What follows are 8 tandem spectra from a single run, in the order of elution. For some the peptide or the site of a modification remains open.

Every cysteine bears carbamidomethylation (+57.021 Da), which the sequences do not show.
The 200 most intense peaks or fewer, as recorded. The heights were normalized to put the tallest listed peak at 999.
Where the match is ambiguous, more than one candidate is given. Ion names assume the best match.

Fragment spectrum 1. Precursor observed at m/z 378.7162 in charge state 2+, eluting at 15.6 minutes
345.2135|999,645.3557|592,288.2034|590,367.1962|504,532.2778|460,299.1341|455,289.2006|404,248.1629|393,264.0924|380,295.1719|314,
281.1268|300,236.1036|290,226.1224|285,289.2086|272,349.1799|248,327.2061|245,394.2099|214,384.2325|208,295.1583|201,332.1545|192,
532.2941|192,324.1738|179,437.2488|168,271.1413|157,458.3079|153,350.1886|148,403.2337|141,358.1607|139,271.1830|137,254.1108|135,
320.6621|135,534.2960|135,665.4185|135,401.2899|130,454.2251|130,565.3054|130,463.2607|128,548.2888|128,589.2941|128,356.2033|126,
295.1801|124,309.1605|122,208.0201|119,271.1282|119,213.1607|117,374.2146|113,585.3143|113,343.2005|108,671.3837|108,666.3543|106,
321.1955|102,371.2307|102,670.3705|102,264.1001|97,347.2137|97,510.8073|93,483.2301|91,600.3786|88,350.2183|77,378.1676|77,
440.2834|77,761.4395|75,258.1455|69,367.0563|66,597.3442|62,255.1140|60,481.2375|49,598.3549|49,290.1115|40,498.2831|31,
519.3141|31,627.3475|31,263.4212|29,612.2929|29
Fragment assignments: no assignments
Best hit: not identified

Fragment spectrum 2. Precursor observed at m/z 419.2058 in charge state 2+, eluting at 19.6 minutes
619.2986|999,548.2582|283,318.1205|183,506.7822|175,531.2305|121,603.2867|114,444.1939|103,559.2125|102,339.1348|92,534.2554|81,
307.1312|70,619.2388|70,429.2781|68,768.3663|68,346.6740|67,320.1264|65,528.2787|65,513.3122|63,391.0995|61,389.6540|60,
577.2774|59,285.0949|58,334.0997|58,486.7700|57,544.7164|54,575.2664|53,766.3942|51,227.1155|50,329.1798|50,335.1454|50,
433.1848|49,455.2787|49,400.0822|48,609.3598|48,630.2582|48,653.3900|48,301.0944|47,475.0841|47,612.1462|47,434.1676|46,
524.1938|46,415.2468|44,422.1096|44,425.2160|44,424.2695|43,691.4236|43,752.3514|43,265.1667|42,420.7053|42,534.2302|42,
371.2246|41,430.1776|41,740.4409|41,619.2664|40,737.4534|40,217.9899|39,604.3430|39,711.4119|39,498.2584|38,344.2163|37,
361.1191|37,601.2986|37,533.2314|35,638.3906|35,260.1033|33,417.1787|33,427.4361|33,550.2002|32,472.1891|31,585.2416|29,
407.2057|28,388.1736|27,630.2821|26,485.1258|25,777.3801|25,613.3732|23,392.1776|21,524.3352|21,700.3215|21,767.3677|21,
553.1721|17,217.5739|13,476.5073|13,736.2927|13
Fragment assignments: no assignments
Best hit: no confident match

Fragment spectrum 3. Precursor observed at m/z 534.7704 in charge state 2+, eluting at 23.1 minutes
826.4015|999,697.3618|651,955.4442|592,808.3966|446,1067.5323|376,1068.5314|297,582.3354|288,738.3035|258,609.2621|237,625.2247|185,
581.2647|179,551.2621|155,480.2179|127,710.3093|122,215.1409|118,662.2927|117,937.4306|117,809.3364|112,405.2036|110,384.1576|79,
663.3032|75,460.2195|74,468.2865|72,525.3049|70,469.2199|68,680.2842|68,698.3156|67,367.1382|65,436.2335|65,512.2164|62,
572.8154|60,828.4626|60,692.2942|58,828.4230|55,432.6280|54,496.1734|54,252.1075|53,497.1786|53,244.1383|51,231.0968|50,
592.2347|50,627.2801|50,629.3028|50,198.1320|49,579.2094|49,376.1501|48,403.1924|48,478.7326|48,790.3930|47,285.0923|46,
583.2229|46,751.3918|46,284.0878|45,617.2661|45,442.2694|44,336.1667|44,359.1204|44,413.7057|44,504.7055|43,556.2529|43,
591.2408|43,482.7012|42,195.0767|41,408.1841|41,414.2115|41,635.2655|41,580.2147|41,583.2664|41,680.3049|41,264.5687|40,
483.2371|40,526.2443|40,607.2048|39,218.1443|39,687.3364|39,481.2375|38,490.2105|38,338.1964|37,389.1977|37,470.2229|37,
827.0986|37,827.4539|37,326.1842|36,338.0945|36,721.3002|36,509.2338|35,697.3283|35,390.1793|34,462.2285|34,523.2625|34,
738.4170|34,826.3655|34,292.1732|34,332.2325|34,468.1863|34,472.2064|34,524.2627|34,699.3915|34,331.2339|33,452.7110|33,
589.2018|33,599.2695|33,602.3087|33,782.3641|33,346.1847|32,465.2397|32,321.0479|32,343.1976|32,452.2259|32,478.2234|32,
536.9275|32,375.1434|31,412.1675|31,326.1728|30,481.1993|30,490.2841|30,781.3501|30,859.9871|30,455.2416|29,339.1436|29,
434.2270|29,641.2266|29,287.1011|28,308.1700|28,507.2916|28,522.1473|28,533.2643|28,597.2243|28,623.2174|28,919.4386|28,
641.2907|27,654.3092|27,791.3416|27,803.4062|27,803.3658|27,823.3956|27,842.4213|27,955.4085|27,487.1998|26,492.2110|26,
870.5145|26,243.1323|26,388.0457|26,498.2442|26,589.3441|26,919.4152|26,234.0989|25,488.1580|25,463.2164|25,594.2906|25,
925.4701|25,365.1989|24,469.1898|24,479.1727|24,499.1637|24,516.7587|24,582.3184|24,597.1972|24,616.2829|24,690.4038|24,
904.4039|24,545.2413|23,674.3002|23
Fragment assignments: no assignments
Best hit: no confident match

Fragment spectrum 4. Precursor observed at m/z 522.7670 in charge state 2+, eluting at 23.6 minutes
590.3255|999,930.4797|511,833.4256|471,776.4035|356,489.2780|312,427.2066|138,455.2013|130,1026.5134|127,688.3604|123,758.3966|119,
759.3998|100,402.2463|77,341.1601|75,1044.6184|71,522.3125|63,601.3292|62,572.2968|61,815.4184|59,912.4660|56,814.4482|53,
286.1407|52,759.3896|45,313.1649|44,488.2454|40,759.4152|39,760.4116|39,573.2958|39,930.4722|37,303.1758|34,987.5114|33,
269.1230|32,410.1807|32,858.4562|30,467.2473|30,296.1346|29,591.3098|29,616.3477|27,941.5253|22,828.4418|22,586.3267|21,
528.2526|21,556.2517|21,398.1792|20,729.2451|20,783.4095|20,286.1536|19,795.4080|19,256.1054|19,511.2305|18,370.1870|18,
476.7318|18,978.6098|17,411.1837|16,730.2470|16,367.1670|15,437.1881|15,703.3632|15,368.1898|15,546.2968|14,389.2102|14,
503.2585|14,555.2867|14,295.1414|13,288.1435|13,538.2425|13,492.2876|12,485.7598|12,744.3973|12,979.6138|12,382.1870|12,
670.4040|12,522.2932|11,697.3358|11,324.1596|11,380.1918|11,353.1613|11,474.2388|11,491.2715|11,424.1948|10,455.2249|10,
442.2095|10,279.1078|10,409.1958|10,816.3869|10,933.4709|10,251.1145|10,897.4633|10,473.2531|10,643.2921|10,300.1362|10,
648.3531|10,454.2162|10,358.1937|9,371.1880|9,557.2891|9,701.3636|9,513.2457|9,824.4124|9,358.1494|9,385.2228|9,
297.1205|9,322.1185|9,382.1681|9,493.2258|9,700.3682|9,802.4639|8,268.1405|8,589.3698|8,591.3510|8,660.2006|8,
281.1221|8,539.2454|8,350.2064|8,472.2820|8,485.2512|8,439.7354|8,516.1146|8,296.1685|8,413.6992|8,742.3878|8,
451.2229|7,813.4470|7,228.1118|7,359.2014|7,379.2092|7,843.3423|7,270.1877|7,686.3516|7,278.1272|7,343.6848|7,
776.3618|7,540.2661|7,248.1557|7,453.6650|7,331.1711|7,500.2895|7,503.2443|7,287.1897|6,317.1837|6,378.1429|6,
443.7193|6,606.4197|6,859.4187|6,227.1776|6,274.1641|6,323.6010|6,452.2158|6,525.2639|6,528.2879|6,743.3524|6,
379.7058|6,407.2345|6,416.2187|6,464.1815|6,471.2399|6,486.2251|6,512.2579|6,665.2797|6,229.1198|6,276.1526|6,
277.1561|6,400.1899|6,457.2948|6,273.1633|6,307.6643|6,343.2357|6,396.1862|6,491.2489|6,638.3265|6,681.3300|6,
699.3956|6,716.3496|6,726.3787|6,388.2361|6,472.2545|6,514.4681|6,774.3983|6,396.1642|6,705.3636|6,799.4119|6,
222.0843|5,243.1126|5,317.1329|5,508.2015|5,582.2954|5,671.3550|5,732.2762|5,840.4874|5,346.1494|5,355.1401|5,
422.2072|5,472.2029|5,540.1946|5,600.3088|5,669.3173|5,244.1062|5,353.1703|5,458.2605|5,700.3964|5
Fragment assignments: no assignments
Best hit: no confident match

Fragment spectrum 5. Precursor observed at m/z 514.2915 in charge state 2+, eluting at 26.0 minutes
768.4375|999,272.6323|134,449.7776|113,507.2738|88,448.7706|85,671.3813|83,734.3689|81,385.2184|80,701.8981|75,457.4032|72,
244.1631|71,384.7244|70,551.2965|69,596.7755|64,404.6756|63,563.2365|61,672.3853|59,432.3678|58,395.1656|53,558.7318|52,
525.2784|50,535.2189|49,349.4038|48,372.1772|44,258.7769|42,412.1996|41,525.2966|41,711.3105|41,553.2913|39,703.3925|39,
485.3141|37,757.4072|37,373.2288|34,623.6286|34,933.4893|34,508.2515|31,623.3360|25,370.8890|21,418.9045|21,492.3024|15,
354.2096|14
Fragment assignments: no assignments
Best hit: unidentified

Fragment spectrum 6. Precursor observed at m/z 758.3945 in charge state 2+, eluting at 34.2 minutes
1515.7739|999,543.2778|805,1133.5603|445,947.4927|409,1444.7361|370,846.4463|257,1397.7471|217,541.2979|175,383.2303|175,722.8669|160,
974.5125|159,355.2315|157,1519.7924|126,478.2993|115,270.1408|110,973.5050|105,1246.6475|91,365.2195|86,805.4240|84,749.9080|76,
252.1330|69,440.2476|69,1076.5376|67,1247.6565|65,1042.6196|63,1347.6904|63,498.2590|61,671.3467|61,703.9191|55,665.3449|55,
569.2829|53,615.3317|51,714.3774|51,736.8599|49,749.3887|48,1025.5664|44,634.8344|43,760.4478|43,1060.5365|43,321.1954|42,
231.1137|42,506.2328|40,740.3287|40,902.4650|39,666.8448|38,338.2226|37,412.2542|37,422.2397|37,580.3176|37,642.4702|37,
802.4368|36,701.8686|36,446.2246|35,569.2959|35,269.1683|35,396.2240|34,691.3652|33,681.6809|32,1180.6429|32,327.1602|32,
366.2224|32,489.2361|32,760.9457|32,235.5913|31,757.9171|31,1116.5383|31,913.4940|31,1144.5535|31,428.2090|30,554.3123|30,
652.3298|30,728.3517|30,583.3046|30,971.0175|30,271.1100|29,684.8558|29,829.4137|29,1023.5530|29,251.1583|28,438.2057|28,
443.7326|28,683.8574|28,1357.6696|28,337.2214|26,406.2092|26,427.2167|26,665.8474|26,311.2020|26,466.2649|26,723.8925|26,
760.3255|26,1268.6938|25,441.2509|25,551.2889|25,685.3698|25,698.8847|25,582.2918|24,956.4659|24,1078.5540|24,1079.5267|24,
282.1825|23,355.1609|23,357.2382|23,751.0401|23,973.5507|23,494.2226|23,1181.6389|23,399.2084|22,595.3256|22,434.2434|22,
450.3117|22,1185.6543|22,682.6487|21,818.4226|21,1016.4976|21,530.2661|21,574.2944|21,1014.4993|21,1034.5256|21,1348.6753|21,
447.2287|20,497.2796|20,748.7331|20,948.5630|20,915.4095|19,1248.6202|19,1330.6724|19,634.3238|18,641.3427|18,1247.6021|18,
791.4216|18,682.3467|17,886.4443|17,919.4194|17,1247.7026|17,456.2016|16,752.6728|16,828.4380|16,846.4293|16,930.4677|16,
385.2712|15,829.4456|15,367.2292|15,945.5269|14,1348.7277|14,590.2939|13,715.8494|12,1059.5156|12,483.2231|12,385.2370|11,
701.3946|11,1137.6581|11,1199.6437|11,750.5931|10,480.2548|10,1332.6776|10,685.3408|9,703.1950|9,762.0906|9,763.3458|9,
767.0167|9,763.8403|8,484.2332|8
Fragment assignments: no assignments
Best hit: none found

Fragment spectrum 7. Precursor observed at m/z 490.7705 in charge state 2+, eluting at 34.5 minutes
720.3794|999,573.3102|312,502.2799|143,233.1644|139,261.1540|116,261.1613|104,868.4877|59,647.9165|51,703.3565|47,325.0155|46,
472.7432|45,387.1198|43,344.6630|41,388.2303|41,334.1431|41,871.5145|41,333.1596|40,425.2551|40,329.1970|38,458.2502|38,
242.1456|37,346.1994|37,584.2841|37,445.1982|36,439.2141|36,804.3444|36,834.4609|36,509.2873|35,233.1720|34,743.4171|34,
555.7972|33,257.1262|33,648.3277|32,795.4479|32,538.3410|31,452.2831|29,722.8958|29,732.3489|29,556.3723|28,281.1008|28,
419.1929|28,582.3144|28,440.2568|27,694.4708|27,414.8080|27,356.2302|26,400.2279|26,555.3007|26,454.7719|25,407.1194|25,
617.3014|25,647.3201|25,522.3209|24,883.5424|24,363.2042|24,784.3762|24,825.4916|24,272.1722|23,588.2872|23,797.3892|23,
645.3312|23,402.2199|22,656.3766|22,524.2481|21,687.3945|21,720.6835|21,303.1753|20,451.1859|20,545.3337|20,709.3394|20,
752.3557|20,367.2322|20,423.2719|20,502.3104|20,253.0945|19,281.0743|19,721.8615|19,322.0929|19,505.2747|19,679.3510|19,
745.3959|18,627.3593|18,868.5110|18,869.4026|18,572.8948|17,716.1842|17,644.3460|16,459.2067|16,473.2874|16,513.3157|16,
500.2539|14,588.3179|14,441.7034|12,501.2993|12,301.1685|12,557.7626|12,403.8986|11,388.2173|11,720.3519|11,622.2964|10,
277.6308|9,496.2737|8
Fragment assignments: {"388.2303": "y4", "573.3102": "y6", "720.3794": "y7", "261.1613": "b2", "703.3565": "y7-NH3", "647.3201": "b6-NH3", "233.1644": "a2", "257.1262": "int. ANA"}
Best hit: FLFANAAAR, 70%

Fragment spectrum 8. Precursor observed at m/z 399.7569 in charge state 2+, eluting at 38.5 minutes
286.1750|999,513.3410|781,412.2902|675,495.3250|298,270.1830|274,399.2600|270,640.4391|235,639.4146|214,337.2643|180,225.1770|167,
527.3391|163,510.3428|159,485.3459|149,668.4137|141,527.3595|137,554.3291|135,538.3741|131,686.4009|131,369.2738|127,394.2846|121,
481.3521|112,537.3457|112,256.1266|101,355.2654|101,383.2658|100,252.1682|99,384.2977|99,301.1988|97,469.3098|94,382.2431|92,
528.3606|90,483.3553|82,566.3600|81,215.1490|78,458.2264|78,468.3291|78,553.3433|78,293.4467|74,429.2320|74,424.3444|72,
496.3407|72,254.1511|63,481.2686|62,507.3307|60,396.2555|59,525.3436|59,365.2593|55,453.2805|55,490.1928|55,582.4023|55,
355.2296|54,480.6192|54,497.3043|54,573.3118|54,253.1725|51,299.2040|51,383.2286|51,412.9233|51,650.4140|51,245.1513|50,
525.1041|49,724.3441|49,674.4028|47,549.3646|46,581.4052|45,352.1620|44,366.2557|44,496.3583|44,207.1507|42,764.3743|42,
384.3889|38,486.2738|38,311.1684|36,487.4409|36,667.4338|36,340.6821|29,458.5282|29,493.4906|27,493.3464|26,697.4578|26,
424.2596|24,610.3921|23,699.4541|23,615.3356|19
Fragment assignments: {"286.1750": "y3", "527.3595": "y5", "640.4391": "y6", "697.4578": "y7", "513.3410": "b5", "610.3921": "b6", "254.1511": "b3-H2O", "382.2431": "b4-H2O", "383.2286": "b4-NH3", "495.3250": "b5-H2O", "485.3459": "a5", "412.2902": "int. GIKL", "528.3606": "y5 isotope"}
Best hit: TGIKLPGL, 80%

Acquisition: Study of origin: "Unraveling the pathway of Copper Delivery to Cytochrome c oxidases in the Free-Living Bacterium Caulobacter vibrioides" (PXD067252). The sample analysed here came from Caulobacter vibrioides NA1000. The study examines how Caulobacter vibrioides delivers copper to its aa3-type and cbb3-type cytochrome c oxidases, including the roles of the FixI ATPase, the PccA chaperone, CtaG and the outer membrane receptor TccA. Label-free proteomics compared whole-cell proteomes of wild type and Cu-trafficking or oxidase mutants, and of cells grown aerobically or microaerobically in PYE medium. Experimental condition: strain: NA1000; material: whole cells. Digestion protease: trypsin. Mass spectrometer used: timsTOF Pro.